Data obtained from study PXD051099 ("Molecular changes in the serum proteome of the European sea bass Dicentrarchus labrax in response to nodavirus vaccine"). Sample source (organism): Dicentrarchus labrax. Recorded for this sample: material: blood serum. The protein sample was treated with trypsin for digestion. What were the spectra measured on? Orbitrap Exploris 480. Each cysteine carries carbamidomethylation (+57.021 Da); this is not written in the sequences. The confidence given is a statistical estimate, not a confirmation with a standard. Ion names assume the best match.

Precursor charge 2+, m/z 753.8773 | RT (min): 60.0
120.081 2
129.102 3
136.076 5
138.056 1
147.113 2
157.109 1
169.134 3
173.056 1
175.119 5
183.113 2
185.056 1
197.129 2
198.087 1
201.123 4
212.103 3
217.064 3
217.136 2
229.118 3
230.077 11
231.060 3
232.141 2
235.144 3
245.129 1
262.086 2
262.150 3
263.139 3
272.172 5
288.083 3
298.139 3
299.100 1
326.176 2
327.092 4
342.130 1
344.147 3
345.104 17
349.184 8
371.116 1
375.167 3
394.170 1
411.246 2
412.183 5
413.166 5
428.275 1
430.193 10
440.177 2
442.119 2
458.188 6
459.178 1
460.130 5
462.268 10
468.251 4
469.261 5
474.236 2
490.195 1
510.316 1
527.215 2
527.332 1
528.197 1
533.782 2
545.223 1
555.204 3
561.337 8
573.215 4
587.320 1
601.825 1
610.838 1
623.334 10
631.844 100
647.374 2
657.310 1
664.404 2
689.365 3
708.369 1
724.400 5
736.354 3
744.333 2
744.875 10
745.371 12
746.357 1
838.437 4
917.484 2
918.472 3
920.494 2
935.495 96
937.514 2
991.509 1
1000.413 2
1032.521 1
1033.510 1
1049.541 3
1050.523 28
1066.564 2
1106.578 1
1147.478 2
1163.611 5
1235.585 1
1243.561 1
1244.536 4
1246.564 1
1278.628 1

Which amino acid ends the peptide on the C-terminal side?
R = arginine.

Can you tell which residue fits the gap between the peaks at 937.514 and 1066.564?
Between the peaks lies a gap of 129.050, matching glutamate (E), for which the residue mass is 129.043.

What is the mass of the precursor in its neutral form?
1505.740 Da, which is the difference m/z − 1.00728 multiplied by 2.

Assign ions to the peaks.
  631.844 y(10)++
  745.371 parent-NH3++
  623.334 y(10)-NH3++
  744.875 parent-H2O++
  469.261 y(7)++
  175.119 y(1)+
  272.172 y(2)+
  1049.541 y(8)-NH3+
  647.374 y(5)-NH3+
  664.404 y(5)+
  533.782 y(8)++
  920.494 y(7)-NH3+
  1066.564 y(8)+
  937.514 y(7)+
  411.246 y(3)-NH3+
  157.109 y(1)-H2O+
  510.316 y(4)-NH3+
  1235.585 b(10)+
  428.275 y(3)+
  342.130 b(3)+

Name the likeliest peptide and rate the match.
EDPVECLHVRPR, 99%

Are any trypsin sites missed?
Missed cleavages: none.

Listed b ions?
b3 and b10.

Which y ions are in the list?
y1, y2, y3, y5, y7, y8 and y10.